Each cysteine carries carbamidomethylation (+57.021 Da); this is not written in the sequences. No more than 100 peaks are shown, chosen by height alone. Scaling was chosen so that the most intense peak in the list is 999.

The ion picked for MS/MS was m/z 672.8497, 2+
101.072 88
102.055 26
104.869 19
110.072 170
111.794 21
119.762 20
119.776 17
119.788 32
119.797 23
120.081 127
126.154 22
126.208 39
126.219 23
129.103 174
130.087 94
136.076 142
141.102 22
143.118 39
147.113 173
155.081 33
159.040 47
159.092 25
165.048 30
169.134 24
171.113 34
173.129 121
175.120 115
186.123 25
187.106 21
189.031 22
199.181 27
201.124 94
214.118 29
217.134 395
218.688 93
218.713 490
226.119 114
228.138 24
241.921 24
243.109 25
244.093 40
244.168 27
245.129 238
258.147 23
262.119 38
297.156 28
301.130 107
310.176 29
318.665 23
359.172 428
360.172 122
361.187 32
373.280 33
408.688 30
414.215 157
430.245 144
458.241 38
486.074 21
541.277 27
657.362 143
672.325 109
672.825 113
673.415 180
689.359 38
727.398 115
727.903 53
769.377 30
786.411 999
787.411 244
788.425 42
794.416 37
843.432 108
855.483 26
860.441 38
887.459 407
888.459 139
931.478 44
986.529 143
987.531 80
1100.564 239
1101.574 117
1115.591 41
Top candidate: PFNVTPGSEQIR
Match confidence: near certain, 99%
Not ruled out: none
Modified residues: none; Backbone bonds with an ion: 6 of 11; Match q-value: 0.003; Protein's organism: Drosophila melanogaster; Precursor neutral mass: 1343.685 Da; Order taken from the database: P1-F2, G7-I11
Identified fragments:
y1+ +R 175.12
y6+ 689.36
y7+ +P 786.41
y8+ +T 887.46
y9+ +V 986.53
y10+ +N 1100.56
b2+ +PF 245.13
b3+ +N 359.17
b4+ +V 458.24
b5-H2O+ 541.28
a2+ 217.13
a4+ 430.25
int. PG 155.08
int. VT-CO 173.13
int. NV-CO 186.12
int. VT 201.12
int. NV 214.12
int. FN 262.12
int. FNV 361.19
immonium Q 101.07
immonium E 102.06
immonium F 120.08
b3+ isotope 360.17
y7+ isotope 787.41
y8+ isotope 888.46
y9+ isotope 987.53
y10+ isotope 1101.57

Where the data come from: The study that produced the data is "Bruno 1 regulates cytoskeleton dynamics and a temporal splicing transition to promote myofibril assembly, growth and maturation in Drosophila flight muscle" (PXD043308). The sample analysed here came from Drosophila melanogaster. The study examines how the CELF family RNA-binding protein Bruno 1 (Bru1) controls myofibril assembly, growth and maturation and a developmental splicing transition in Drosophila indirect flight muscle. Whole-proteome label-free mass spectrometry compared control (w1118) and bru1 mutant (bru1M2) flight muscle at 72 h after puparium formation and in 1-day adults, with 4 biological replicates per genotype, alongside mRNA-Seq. Sample conditions: material: flight muscle. Proteolytic enzyme: trypsin. The measurements used Q Exactive HF as the mass spectrometer and HCD for fragmentation.